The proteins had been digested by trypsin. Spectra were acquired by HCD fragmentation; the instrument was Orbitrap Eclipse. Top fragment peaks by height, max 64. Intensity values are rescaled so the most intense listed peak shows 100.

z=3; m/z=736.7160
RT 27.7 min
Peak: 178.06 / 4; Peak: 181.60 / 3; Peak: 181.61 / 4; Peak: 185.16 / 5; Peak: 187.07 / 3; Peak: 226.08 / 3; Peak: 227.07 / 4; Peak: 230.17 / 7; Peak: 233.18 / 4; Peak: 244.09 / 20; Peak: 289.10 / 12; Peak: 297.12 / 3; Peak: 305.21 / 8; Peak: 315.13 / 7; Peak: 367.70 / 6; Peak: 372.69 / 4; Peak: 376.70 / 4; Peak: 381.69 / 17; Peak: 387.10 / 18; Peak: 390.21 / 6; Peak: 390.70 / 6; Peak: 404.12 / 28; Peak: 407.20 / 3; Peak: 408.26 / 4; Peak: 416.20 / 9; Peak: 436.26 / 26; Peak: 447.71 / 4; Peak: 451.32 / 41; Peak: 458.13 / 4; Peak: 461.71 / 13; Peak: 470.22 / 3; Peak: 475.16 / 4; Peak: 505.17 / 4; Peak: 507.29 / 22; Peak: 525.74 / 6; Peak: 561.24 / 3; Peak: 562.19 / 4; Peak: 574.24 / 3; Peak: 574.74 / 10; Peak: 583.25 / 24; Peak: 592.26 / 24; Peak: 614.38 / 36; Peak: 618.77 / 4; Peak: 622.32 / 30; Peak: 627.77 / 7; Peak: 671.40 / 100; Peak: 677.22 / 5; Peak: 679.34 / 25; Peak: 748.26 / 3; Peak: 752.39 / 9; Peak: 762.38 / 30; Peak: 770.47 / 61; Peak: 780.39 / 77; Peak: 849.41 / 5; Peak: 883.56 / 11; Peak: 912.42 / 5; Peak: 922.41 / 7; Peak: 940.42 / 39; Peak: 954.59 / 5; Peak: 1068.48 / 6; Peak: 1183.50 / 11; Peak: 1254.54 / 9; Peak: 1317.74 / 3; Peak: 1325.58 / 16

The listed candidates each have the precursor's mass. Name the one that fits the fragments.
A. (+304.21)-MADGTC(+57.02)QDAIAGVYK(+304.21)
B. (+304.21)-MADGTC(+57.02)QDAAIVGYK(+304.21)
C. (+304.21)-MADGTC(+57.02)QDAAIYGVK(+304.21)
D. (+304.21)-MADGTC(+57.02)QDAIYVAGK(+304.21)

Select B ((+304.21)-MADGTC(+57.02)QDAAIVGYK(+304.21)).

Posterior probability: 99%
Identified fragments:
* 187.07 = int. AD
* 244.09 = int. QD
* 289.10 = int. C(+57.02)Q
* 305.21 = intact tag
* 315.13 = int. QDA
* 404.12 = int. C(+57.02)QD
* 408.26 = a1
* 436.26 = b1
* 451.32 = y1
* 475.16 = int. C(+57.02)QDA
* 505.17 = int. TC(+57.02)QD
* 507.29 = b2
* 614.38 = y2
* 622.32 = b3
* 671.40 = y3
* 679.34 = b4
* 752.39 = a5
* 762.38 = b5-18
* 770.47 = y4
* 780.39 = b5
* 883.56 = y5
* 912.42 = a6
* 922.41 = b6-18
* 940.42 = b6
* 954.59 = y6
* 1068.48 = b7
* 1183.50 = b8
* 1254.54 = b9
* 1325.58 = b10